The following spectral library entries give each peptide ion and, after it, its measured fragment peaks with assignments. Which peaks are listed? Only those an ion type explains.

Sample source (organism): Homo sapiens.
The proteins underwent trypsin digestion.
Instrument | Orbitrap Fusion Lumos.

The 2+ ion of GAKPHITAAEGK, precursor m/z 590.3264
110.071 5 imm. H
129.102 100 y1-H2O+
130.086 4 y1-NH3+
147.112 17 y1+
186.123 5 y2-H2O+
204.134 27 y2+
235.118 13 int. PH
413.725 10 y8++
462.249 20 y9++
576.300 11 y6+
689.383 15 y7+
826.447 7 y8+
923.493 78 y9+
976.510 15 b10+
1033.531 10 b11+
Confidence: confident

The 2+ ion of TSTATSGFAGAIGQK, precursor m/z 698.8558
129.102 36 y1-H2O+
147.113 35 y1+
171.076 23 b2-H2O+
189.087 24 b2+
272.124 59 b3-H2O+
332.194 52 y3+
343.162 36 b4-H2O+
445.278 29 y4+
573.335 58 y6+
644.372 54 y7+
848.456 69 y9+
935.491 100 y10+
1036.533 100 y11+
1107.575 27 y12+
Confidence: confident

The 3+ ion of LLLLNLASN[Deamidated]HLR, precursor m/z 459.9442
175.119 13 y1+
199.180 100 a2+
200.139 14 int. LN-CO
227.175 50 b2+
228.134 25 int. LN
288.201 6 y2+
314.164 7 y5++
340.262 8 b3+
341.218 20 int. LLN
425.262 37 y3+
463.250 6 y8++
540.289 15 y4+
627.321 44 y5+
698.356 47 y6+
811.441 16 y7+
925.486 28 y8+
Confidence: confident

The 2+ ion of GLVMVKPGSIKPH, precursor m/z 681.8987
143.117 17 a2+
156.076 30 y1+
171.113 15 b2+
228.170 16 int. VK
235.119 46 y2-H2O+
253.129 96 y2+
270.181 100 b3+
325.223 9 int. VKP
355.197 24 int. PGSI
373.227 13 a4+
381.223 11 y3+
401.222 53 b4+
432.259 10 y8++
472.295 13 a5+
483.293 52 int. PGSIK
500.290 21 b5+
547.313 8 y10++
717.404 7 y7-H2O+
735.415 94 y7+
863.508 41 y8+
962.579 23 y9+
1093.615 22 y10+
1110.667 25 b11+
Confidence: confident